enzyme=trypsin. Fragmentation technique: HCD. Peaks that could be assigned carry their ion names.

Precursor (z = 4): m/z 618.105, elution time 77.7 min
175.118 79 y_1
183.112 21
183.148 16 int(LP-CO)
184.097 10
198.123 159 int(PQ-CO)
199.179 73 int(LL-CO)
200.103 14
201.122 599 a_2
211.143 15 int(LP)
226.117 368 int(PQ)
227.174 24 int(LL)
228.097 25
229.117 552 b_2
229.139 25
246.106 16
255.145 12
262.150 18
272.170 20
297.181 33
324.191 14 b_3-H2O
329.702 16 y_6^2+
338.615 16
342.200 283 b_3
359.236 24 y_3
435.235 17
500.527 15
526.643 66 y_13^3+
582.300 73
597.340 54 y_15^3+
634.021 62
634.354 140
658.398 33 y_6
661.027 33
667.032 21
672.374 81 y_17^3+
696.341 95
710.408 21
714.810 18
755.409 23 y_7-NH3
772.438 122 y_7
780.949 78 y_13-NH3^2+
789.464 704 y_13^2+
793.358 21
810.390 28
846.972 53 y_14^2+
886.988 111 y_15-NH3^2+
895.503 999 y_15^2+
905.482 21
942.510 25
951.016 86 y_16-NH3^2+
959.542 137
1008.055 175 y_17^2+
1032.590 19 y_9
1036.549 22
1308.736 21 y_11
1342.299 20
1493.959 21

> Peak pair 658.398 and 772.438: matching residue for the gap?
The gap amounts to 114.040; the matching residue is asparagine (N) at residue mass 114.043.

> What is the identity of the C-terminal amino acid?
Arginine, written R.

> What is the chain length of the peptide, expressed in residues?
The peptide has 21 residues.

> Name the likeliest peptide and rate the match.
DLLLPQPDLRYLFLNGNKLAR
Est. probability: 0.99

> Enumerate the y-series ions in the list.
y1, y3, y6, y7, y9, y11, y13, y14, y15 and y17.

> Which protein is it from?
Leucine-rich alpha-2-glycoprotein (LRG1, P02750), residues 230 to 250.

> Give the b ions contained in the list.
b2 and b3.

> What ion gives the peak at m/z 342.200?
mz=342.200; ion=b_3; description=the first 3 residues (DLL), charge 1+